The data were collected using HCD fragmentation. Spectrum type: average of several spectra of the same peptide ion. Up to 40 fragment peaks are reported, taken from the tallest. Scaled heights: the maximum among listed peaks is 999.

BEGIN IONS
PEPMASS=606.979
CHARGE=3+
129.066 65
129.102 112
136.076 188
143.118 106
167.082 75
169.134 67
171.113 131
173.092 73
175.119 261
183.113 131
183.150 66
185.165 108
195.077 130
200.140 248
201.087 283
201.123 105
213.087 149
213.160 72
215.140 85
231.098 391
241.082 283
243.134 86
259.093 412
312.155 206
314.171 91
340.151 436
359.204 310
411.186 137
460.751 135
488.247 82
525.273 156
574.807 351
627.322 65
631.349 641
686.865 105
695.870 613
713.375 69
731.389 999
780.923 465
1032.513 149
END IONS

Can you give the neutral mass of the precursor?
The expression (m/z − 1.00728) × 3 evaluates to 1817.915 Da.

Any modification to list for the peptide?
No, there is none to report.

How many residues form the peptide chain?
Length: 15 residues.

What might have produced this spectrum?
EEVAELVEYLREPSR (secure)

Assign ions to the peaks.
136.076 (immonium Y); 143.118 (int(VA-CO)); 171.113 (int(VA)); 173.092 (int(AE-CO)); 175.119 (y1+); 185.165 (int(LV-CO)); 201.087 (int(AE)); 213.160 (int(LV)); 215.140 (int(EL-CO)); 231.098 (a2+); 241.082 (b2-H2O+); 243.134 (int(EL)); 259.093 (b2+); 314.171 (int(AEL)); 340.151 (b3-H2O+); 359.204 (y3+); 411.186 (b4-H2O+); 460.751 (y7++); 488.247 (y4+); 525.273 (y8++); 574.807 (y9++); 627.322 (y5-NH3+); 631.349 (y10++); 686.865 (y11-H2O++); 695.870 (y11++); 731.389 (y12++); 780.923 (y13++); 1032.513 (y8-NH3+)

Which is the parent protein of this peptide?
ATP-dependent zinc metalloprotease FtsH (ftsH, P0AAI3), residues 162 to 176.

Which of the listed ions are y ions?
y1, y3, y4, y7, y8, y9, y10, y11, y12 and y13.

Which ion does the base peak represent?
The ion at m/z 731.389 is y12++, corresponding to the last 12 residues (AELVEYLREPSR), charge 2+.

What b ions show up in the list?
b2.